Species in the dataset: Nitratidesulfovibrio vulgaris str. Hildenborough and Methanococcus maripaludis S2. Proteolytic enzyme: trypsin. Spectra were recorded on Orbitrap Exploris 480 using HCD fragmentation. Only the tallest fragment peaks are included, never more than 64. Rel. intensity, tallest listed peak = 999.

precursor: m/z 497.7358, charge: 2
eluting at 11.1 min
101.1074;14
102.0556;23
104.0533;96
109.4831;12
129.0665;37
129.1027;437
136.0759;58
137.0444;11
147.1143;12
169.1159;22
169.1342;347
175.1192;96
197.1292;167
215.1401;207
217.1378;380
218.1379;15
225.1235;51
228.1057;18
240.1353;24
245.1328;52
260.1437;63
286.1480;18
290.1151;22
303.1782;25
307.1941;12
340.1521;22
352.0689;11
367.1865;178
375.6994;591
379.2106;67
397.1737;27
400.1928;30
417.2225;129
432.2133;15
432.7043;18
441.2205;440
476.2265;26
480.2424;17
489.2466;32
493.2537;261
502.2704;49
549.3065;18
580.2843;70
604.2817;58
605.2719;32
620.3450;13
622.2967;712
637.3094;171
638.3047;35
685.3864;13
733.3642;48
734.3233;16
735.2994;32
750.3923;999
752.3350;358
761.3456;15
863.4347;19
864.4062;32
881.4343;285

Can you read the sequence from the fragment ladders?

The precursor, m/z 497.7358 with charge state 2+, has neutral mass 993.457 Da.

y-ion ladder, read starting at the C-terminus, from H2O plus a proton (19.018):
y1 175.1192: +156.1014 = R
y2 303.1782: +128.0590 = Q
y3 417.2225: +114.0443 = N
y4 580.2843: +163.0618 = Y
y5 637.3094: +57.0251 = G
y6 752.3350: +115.0256 = D
Between the last y ion and the whole peptide (MH+): 242.13 = a gap that fits E + L/I, or K + N (order open)

So far the sequence reads <242.13>DGYNQR, with masses in place of the unread parts.

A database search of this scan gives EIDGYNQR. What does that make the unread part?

242.13: EI, 242.127 by calculation
Whole peptide: calculated 993.452 Da, measured 993.457.

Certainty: firm, 99%
Identified fragments: 175.12 y1+ | 303.18 y2+ | 417.22 y3+ | 580.28 y4+ | 637.31 y5+ | 752.34 y6+ | 286.15 y2-NH3+ | 400.19 y3-NH3+ | 734.32 y6-H2O+ | 735.30 y6-NH3+ | 225.12 b2-H2O+ | 340.15 b3-H2O+ | 397.17 b4-H2O+ | 102.06 a1+ | 215.14 a2+ | 136.08 imm Y
Likely co-fragmented peptide: LMKENGFR, charge 2, m/z 497.76; its peaks: 245.13 b2+ | 379.21 y3+ | 493.25 y4+ | 502.27 b4+ | 622.30 y5+ | 750.39 y6+ | 881.43 y7+